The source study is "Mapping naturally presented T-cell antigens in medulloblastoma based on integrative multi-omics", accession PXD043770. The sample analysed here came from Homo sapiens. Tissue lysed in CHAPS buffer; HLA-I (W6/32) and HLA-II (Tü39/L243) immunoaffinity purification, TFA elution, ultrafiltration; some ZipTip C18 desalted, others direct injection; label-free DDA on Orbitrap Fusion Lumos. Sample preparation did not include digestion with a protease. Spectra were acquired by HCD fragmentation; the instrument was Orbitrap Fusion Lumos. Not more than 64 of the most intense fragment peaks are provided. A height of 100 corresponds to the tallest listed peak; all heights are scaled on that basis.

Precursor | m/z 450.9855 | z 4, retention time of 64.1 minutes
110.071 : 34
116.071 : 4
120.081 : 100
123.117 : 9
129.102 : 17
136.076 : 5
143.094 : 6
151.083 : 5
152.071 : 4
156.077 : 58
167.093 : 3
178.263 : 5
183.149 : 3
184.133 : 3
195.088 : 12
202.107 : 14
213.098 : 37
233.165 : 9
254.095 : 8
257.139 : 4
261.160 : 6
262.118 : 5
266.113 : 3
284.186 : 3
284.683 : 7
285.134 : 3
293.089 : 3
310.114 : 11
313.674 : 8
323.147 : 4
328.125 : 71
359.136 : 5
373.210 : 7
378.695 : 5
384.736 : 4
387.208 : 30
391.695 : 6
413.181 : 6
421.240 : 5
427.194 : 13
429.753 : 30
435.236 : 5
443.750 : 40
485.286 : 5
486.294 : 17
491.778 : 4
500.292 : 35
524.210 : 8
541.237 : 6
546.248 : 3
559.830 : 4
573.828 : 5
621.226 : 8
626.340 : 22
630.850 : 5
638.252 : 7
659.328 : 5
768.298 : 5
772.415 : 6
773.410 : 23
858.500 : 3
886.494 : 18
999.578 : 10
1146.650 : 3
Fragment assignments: 156.077 = y1, 213.098 = y2, 328.125 = y3, 427.194 = y4, 541.237 = y5, 626.340 = b5, 313.674 = b5++, 773.410 = b6, 387.208 = b6++, 886.494 = b7, 443.750 = b7++, 999.578 = b8, 500.292 = b8++, 1146.650 = b9, 573.828 = b9++, 630.850 = b10++, 195.088 = y2-H2O, 310.114 = y3-H2O, 524.210 = y5-NH3, 262.118 = y5-H2O++, 638.252 = y6-NH3, 378.695 = b6-NH3++, 435.236 = b7-NH3++, 491.778 = b8-NH3++, 858.500 = a7, 233.165 = internal FI-CO, 257.139 = internal FH-CO, 261.160 = internal FI, 285.134 = internal FH, 546.248 = internal NFHF, 110.071 = H immonium, 120.081 = F immonium
Proposed peptides: {"KVNFHFILFNNVDGH": 0.99}
Mods: none | Elemental formula: C85H121N23O21 | Theoretical neutral mass: 1799.9107 Da | Matched intensity: 73% | Bonds covered: 10 of 14 | From protein: Ubiquitin carboxyl-terminal hydrolase isozyme L1 (UCHL1, P09936) | Species: Homo sapiens | Measured neutral mass: 1799.913 Da | Stretches of unproven order: K1-H5